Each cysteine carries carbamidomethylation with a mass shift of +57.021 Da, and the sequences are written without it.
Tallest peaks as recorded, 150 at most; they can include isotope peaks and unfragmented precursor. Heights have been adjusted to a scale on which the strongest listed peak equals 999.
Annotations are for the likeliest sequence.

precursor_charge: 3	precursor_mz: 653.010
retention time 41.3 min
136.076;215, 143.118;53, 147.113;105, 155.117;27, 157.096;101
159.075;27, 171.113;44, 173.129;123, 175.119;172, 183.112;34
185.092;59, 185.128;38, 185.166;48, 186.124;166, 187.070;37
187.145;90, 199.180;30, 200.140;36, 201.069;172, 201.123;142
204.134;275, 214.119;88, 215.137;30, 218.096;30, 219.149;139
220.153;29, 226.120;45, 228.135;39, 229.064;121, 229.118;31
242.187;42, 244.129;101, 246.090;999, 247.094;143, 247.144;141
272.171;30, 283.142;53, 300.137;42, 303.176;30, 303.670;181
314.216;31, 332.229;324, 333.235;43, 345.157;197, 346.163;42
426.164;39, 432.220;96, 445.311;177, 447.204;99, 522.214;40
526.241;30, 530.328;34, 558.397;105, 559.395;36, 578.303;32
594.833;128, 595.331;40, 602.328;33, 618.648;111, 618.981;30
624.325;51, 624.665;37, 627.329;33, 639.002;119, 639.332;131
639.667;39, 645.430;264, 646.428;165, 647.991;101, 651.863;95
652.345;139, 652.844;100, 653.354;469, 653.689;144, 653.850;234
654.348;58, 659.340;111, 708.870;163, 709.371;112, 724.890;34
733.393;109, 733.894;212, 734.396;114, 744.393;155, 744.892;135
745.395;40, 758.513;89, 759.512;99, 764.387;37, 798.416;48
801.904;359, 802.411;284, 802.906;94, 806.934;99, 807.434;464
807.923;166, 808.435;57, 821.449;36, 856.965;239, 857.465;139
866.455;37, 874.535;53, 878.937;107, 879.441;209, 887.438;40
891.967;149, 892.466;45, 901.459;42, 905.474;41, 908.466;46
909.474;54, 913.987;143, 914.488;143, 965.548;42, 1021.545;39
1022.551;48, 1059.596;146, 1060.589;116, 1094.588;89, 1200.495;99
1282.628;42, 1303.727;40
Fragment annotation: immonium Y = 136.08 | y1 = 147.11 | y2-18 = 186.12 | y2 = 204.13 | a2 = 218.10 | b2-17 = 229.06 | b2 = 246.09 | b2 M+1 = 247.09 | y6-18^2+ = 314.22 | y3 = 332.23 | y3 M+1 = 333.24 | b3 = 345.16 | b3 M+1 = 346.16 | internal FYD = 426.16 | y4 = 445.31 | y5 = 558.40 | y6 = 645.43 | y6 M+1 = 646.43 | y13-17^2+ = 724.89 | y13^2+ = 733.39 | y7 = 758.51 | y14-17^2+ = 798.42 | y14^2+ = 806.93 | y10 = 1059.60
Leading candidate: MNVFYDKDADLSLIKGK
Assignment confidence: 99%
Also possible: none
Monoisotopic mass: 1956.0026 Da
Observed mass: 1956.008 Da

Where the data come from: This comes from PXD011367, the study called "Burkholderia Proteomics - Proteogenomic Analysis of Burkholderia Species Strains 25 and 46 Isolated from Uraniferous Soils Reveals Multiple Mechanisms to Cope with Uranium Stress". In terms of species, the sample is from Burkholderia sp. H5.7(2011). Proteins were cut into peptides with trypsin. Acquisition instrument: Q Exactive.